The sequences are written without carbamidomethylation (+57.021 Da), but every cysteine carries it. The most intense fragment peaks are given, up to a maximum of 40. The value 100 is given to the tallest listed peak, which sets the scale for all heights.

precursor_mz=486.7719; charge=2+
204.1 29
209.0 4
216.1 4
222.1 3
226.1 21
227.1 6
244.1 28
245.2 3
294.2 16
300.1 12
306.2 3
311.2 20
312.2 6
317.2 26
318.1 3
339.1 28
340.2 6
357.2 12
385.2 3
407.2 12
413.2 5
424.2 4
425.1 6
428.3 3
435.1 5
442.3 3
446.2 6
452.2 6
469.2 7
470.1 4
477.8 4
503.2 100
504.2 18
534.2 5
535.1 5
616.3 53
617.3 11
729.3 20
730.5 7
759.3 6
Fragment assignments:
y2 204.1
a2 216.1
b2-H2O 226.1
b2 244.1
y3 317.2
b3-H2O 339.1
b3 357.2
y4-H2O 428.3
a4 442.3
y4 446.2
b4-H2O 452.2
p-H2O(2+) 477.8
y5 503.2
y5+i 504.2
y6 616.3
y6+i 617.3
y7 729.3
y7+i 730.5
Match: ENLLGEIGK [0.99]
Modifications: none
Mass error: +0.5 ppm
Intensity explained: 72%
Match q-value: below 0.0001
Protein match: Probable acyl-CoA dehydrogenase (fadE, O32176)
Protein positions: 245-253
Protein's organism: Bacillus subtilis
Neutral mass: 971.529 Da
Order taken from the database: E1-N2, G8-K9

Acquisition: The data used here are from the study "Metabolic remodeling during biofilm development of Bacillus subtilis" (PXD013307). The biological source of the sample is Bacillus subtilis subsp. subtilis NCIB 3610 = ATCC 6051 = DSM 10. Experimental condition: strain: NCIB 3610; material: pellicle biofilm cells; time: 32 h. For digestion, trypsin was used. Spectra were acquired by HCD fragmentation. Fragments were measured at unit resolution, so match them within 0.5 m/z.